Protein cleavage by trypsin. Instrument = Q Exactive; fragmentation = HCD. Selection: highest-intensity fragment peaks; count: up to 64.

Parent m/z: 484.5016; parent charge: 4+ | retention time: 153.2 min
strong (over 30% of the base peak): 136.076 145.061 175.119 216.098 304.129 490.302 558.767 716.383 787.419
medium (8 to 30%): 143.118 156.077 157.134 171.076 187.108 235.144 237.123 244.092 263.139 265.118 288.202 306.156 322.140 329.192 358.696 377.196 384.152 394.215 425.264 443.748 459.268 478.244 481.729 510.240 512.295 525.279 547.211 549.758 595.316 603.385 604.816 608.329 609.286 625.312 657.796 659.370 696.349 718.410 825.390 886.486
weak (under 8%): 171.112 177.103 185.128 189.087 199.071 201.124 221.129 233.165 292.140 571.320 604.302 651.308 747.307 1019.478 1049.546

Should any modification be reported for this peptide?
No modification to report.

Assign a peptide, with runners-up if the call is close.
KLTFLDTPGHEAFTAMR
Reliability: very strong, 99%

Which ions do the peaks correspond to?
| m/z | ion |
|---|---|
| 175.119 | y1 |
| 292.140 | int PGH |
| 306.156 | y2 |
| 377.196 | y3 |
| 478.244 | y4 |
| 481.729 | y8^2 |
| 490.302 | b4 |
| 510.240 | y9^2 |
| 549.758 | y10-18^2 |
| 558.767 | y10^2 |
| 603.385 | b5 |
| 609.286 | y11^2 |
| 625.312 | y5 |
| 657.796 | y12-18^2 |
| 696.349 | y6 |
| 718.410 | b6 |
| 825.390 | y7 |
| 1019.478 | y9 |

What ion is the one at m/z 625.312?
m/z 625.312 represents y5, namely the last 5 residues (FTAMR), charge 1+.